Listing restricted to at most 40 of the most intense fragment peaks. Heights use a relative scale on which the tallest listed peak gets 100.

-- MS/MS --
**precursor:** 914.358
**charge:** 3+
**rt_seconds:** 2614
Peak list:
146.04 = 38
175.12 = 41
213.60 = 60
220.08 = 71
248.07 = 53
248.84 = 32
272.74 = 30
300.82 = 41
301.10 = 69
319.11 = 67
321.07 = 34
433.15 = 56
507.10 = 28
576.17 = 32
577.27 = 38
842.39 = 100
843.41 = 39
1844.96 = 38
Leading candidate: C(+57.02)SANC(+57.02)C(+57.02)EDNQASM(+15.99)QQVHQC(+57.02)IER [90%]
Explained intensity: 65% | Bonds covered: 6 of 21 | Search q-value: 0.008 | Measured neutral mass: 2740.052 Da | Order not fixed by the main ion series: C1-S2, C5-V16, H17-Q18, C19-E21
Marked peaks:
175.12 y1
220.08 a2
248.07 b2
301.10 b3-H2O
319.11 b3
321.07 internal C(+57.02)C(+57.02)
433.15 b4
576.17 b5-NH3
577.27 y4
842.39 y6

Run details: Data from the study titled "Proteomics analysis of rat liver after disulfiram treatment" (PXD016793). The sample is from Rattus norvegicus. Sample conditions: strain: Sprague-Dawley; material: liver; treatment: none (standard diet alone); dose: 0 mg/kg body weight; medium: standard diet; time: 12 weeks. Cleaved with trypsin. MS/MS on Q Exactive, fragmentation by HCD.